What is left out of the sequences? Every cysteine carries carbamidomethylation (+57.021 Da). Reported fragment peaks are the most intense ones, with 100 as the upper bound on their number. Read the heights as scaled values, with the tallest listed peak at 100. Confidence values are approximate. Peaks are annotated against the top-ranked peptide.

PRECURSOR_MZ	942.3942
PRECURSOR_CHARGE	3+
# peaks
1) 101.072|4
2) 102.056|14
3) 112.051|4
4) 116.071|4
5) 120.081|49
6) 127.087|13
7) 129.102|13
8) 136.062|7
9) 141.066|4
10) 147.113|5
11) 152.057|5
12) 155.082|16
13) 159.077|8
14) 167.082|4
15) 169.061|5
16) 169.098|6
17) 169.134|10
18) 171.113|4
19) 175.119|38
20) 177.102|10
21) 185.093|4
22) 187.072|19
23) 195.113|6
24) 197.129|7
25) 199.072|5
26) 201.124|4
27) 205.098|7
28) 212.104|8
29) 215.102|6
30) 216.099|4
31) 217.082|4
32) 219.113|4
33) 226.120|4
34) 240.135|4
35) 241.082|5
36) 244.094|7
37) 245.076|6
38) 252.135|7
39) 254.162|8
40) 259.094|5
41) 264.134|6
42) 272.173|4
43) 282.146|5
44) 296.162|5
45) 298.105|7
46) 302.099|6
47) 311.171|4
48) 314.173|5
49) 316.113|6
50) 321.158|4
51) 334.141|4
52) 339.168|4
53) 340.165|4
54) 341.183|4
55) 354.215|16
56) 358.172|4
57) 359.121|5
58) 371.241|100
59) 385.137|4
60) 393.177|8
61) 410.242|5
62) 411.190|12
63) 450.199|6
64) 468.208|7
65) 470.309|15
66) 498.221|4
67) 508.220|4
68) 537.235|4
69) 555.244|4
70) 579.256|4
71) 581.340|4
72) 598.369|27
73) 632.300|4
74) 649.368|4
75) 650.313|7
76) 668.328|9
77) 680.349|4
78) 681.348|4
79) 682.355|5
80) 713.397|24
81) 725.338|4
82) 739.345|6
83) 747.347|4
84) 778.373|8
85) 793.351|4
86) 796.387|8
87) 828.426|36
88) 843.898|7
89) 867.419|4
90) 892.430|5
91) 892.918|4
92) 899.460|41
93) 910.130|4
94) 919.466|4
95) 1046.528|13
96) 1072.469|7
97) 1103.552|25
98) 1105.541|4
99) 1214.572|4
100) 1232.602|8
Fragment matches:
immonium Q: 101.072
immonium E: 102.056
immonium F: 120.081
a2: 127.087
b2: 155.082
internal EG-CO: 159.077
internal PS-H2O: 167.082
internal EG-H2O: 169.061
internal VP-CO: 169.134
internal LG: 171.113
y1: 175.119
internal GF-CO: 177.102
internal PS: 185.093
internal EG: 187.072
internal PP: 195.113
internal VP: 197.129
internal SE-H2O: 199.072
internal SL: 201.124
internal GF: 205.098
internal DQ-CO: 216.099
internal SE: 217.082
internal FA: 219.113
internal EE-H2O: 241.082
internal DQ: 244.094
internal ED: 245.076
b3: 252.135
internal EE: 259.094
internal PPS-H2O: 264.134
internal PPS: 282.146
internal EGE-H2O: 298.105
internal DEG: 302.099
a4: 311.171
internal EGE: 316.113
b4-H2O: 321.158
internal EGF: 334.141
b4: 339.168
y3-NH3: 354.215
internal DDQ: 359.121
y3: 371.241
internal PPSE: 411.190
b5-H2O: 450.199
b5: 468.208
y4: 470.309
internal PPSES: 498.221
b6-H2O: 537.235
b6: 555.244
y5-NH3: 581.340
y5: 598.369
b7-H2O: 650.313
b7: 668.328
y6: 713.397
b9-H2O: 778.373
b9: 796.387
y7: 828.426
b10: 867.419
y8: 899.460
y9: 1046.528
y10: 1103.552
y11-H2O: 1214.572
y11: 1232.602
Peptide call: GPPSESLGAAS[Phospho]EDEGEEGFADDQVPVR, 0.99
Modified residues: phosphorylation on S11
Chemical formula: C114H174N31O51P
Monoisotopic mass: 2824.1713 Da
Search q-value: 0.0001
Protein: DNA replication licensing factor MCM6 (NCU05194, Q7S9D8)
Location: 43-69

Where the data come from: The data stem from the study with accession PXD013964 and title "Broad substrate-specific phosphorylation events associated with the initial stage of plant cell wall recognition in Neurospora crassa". The origin of the sample is Neurospora crassa. Experimental condition: strain: FGSC 2489; genotype: wild type; medium: Vogel's salts, pre-grown on 2% sucrose; treatment: cellobiose; dose: 0.5%; time: 2 minute; extract: IMAC phosphopeptide enrichment. Peptides were generated by digestion with trypsin. Spectra from Q Exactive.